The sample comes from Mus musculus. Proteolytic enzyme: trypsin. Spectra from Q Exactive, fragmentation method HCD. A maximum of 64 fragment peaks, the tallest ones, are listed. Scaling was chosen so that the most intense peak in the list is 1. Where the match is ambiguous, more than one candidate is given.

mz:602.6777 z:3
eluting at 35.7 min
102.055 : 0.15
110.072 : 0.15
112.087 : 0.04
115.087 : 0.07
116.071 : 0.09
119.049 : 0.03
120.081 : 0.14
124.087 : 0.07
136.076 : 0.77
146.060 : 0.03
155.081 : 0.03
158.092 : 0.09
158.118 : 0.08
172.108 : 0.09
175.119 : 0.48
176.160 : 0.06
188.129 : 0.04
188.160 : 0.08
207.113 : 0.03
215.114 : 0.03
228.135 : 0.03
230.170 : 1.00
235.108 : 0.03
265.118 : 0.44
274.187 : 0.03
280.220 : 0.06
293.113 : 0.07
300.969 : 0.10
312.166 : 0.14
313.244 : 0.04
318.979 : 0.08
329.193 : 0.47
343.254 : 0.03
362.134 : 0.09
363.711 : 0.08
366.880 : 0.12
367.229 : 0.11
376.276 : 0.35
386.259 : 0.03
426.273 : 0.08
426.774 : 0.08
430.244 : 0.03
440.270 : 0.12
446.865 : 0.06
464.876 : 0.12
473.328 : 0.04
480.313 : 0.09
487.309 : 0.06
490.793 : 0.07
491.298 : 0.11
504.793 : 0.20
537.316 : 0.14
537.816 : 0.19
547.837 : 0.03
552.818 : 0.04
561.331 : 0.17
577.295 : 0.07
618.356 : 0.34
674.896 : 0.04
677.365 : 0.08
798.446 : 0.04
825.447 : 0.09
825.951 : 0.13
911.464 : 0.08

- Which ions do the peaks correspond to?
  {"y1 +R": 175.119, "y3 +PG": 329.193, "y7": 798.446, "b3++ +[TMT6plex]-K[TMT6plex]YE": 440.270, "b4++ +E": 504.793, "b5++ +L": 561.331, "b6++ +N": 618.356, "b7++ +I": 674.896, "y1-NH3": 158.092, "y2-NH3": 215.114, "y3-NH3": 312.166, "b5-NH3++": 552.818, "immonium E": 102.055, "immonium R-NH3": 112.087, "immonium Y": 136.076, "intact tag": 230.170}

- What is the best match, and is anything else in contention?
  [TMT6plex]-K[TMT6plex]YEELNIEPGR (0.99)